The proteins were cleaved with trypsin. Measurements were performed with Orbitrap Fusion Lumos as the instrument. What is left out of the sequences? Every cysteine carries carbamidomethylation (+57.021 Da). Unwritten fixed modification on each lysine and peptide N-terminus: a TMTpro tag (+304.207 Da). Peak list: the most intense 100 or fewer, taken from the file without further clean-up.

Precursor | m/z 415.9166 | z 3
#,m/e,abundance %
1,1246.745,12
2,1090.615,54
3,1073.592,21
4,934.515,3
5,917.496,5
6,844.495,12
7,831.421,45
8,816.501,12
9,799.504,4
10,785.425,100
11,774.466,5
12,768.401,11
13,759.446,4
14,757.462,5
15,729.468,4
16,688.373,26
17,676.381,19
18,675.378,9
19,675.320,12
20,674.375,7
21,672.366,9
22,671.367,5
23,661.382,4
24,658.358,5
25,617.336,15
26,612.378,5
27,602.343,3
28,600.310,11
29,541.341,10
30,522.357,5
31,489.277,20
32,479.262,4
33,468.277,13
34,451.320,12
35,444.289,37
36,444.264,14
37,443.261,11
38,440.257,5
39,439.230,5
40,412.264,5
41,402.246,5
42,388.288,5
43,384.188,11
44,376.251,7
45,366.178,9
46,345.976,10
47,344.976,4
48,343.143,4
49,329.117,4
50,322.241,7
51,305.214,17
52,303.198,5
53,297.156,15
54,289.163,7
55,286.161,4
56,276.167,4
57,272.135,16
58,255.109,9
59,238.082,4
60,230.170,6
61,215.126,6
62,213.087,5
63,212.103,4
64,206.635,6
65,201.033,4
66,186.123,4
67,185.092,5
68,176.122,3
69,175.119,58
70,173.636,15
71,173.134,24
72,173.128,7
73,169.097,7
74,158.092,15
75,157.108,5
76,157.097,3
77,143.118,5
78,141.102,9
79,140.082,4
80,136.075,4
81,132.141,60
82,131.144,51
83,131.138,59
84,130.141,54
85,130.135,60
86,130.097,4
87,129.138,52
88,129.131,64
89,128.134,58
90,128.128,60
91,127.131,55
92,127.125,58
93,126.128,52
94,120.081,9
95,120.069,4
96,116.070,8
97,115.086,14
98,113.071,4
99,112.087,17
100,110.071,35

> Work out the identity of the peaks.
175.119 → y1
289.163 → y2
402.246 → y3
489.277 → y4
617.336 → y5
688.373 → y6
785.425 → y7
757.462 → b4
844.495 → b5
157.108 → y1-H2O
158.092 → y1-NH3
272.135 → y2-NH3
600.310 → y5-NH3
768.401 → y7-NH3
541.341 → b2-NH3
612.378 → b3-NH3
729.468 → a4
816.501 → a5
297.156 → int PAQ
384.188 → int PAQS
112.087 → Imm-R-NH3
305.214 → intact tag
126.128 → reporter
127.125 → reporter
127.131 → reporter
128.128 → reporter
128.134 → reporter
129.131 → reporter
129.138 → reporter
130.135 → reporter
130.141 → reporter
131.138 → reporter
131.144 → reporter
132.141 → reporter
176.122 → y1 13C

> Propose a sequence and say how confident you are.
  RPAQSINR: 0.99

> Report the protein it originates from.
THO complex subunit 4 (Alyref, O08583), residues 189 to 196.

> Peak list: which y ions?
y1, y2, y3, y4, y5, y6 and y7.